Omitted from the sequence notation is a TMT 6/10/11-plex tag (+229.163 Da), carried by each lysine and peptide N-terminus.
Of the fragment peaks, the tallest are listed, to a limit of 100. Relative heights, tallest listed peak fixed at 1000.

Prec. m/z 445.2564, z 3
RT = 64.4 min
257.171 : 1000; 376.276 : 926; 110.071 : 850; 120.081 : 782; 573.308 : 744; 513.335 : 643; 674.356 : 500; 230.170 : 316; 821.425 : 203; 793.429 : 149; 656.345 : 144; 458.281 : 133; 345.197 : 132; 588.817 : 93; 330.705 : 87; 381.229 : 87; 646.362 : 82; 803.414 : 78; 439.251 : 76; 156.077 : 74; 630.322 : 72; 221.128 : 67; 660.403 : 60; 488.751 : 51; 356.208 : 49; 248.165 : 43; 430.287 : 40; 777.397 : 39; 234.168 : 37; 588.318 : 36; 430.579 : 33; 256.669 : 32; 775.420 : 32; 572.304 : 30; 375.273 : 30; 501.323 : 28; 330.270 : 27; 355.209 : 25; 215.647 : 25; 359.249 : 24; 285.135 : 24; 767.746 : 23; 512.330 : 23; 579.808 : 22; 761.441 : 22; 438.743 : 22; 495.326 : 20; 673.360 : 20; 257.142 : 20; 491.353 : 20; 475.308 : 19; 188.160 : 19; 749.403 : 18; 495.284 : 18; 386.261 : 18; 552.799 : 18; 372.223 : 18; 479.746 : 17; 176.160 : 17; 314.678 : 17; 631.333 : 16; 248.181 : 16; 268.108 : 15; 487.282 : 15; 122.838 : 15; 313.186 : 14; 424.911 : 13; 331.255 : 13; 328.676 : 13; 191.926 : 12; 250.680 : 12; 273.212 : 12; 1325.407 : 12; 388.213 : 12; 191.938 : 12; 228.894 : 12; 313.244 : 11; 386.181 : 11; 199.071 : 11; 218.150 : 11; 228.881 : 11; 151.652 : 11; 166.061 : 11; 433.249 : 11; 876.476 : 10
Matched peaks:
376.28	y(1)
513.34	y(2)
257.17	y(2)++
660.40	y(3)
330.71	y(3)++
381.23	y(4)++
876.48	y(5)
438.74	y(5)++
495.28	y(6)++
345.20	b(1)
458.28	b(2)
573.31	b(3)
674.36	b(4)
821.43	b(5)
479.75	b(6)++
359.25	y(1)-NH3
495.33	y(2)-H2O
372.22	y(4)-H2O++
656.35	b(4)-H2O
803.41	b(5)-H2O
430.29	a(2)
646.36	a(4)
793.43	a(5)
439.25	prec-H2O+++
257.14	internal-FH-CO
285.14	internal-FH
386.18	internal-TFH
110.07	imm. H
120.08	imm. F
230.17	tag ion
Peptide candidates:
1) DIDTFHK - high, 99%
Chemical formula: C55[13C]8H98N12[15N]2O17
Calculated mass: 1332.7443 Da
Precursor mass error: +2.3 ppm
Intensity explained: 84%
Cleavages seen: 6 of 6
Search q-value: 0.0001
Protein: PTS system mannose-specific EIIAB component (manX, A0A0D6U8M1)
Taxon: Lacticaseibacillus rhamnosus
Order not fixed by the main ion series: none

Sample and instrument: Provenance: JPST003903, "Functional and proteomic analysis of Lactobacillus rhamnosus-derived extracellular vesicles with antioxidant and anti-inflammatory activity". Origin (species): Lacticaseibacillus rhamnosus. Conditions of this sample: strain: BS-Pro-8 (KCTC 15876BP); material: bacterial vesicles (extracellular vesicles and cell-derived vesicles, pooled); method: TMT 6-plex, nano-LC C18, Orbitrap Exploris 480; tmt channels: extracellular vesicles and cell-derived vesicles. Protein cleavage by trypsin. The method of fragmentation was HCD.